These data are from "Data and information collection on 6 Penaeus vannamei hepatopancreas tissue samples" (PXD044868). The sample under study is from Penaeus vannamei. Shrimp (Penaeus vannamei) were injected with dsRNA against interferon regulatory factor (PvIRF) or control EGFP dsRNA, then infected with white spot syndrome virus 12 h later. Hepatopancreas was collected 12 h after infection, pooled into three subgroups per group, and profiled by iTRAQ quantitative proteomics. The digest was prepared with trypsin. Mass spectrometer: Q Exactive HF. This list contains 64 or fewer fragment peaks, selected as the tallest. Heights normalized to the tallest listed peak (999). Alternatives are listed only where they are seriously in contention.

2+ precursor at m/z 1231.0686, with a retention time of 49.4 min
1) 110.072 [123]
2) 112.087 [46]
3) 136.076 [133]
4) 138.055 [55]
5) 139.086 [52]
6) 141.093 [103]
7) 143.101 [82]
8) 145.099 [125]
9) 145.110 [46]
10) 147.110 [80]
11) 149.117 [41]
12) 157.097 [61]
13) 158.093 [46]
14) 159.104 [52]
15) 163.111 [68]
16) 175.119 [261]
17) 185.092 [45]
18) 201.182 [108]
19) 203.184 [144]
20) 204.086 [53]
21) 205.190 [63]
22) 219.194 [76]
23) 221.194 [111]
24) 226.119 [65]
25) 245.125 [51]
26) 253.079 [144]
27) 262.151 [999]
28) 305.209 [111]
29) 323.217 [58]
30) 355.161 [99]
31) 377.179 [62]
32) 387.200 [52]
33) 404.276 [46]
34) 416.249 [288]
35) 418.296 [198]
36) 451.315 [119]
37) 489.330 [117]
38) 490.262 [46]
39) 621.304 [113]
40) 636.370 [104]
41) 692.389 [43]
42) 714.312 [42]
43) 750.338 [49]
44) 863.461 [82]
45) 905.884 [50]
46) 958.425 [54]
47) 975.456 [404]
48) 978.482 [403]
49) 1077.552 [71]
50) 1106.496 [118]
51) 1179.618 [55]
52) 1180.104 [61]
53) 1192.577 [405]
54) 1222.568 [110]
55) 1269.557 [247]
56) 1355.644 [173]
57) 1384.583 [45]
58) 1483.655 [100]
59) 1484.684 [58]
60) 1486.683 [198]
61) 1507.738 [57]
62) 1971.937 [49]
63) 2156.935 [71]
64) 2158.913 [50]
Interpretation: [iTRAQ8plex]-Q[Ammonia-loss]IYGNDVDYMPQEMLDSR
Confidence in the match: highly likely, 90%
Formula: C99[13C]7H161N26[15N]O36S2 | Calculated mass: 2460.1244 Da | Mass error: -0.7 ppm | Bonds covered: 14 of 17 | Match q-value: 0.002 | Source protein: Uncharacterized protein (C7M84_022289, A0A3R7MS62) | Location: 213-230 | Species: Penaeus vannamei | Stretches of unproven order: I2-Y3, G4-N5, P11-Q12
Ions assigned: 262.15 = y2 | 1192.58 = b8 | 975.46 = y8 | 978.48 = b6 | 416.25 = b1 | 175.12 = y1 | 1269.56 = y10 | 1486.68 = b10 | 1355.64 = b9 | 136.08 = immonium Y | 1106.50 = y9 | 621.30 = y5 | 1222.57 = prec-NH3++ | 1483.66 = y12 | 355.16 = PQE internal | 863.46 = b5 | 1077.55 = b7 | 226.12 = PQ internal | 377.18 = y3 | 958.43 = y8-NH3 | 245.13 = y2-NH3 | 750.34 = y6 | 490.26 = y4 | 112.09 = immonium R-NH3 | 158.09 = y1-NH3 | 1384.58 = y11 | 692.39 = b3 | 714.31 = PQEMLD internal